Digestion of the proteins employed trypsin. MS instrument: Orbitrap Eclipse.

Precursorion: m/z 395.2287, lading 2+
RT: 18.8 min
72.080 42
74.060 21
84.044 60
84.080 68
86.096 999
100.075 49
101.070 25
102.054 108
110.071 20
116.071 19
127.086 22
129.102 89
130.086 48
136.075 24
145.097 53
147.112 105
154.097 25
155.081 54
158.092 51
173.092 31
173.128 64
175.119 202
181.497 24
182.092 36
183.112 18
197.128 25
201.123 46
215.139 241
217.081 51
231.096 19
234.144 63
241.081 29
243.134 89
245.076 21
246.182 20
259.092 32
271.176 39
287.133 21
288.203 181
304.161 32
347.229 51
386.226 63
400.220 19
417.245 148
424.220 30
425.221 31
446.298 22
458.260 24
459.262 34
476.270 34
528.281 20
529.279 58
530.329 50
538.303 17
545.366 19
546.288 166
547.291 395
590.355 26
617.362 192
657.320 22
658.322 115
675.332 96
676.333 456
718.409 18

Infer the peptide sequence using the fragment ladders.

Since the precursor at m/z 395.2287 has charge 2+, its neutral mass is 788.443 Da.

y series | from C-terminus | start H2O + H+ (19.018):
y1 175.119: +156.101 = R
y2 304.161: +129.042 = E
y3 417.245: +113.084 = L/I
y4 530.329: +113.084 = L/I
y5 617.362: +87.033 = S
y6 718.409: +101.047 = T
Beyond the last y ion, up to the whole peptide (MH+): 71.04 = A

The peptide ATSLIER is the match, with a theoretical mass of 788.439 Da. The ladders do not distinguish L from I.

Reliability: 99%
Explained peaks: imm L/I at 86.096 | y1 at 175.119 | y5 at 617.362 | y3 at 417.245 | imm E at 102.054 | p-H2O 2+ at 386.226 | imm E-H2O at 84.044 | b2-H2O at 155.081 | a2 at 145.097 | y1-NH3 at 158.092 | y4 at 530.329 | y2 at 304.161 | b2 at 173.092 | y2-NH3 at 287.133 | imm T at 74.060 | y3-NH3 at 400.220 | y6 at 718.409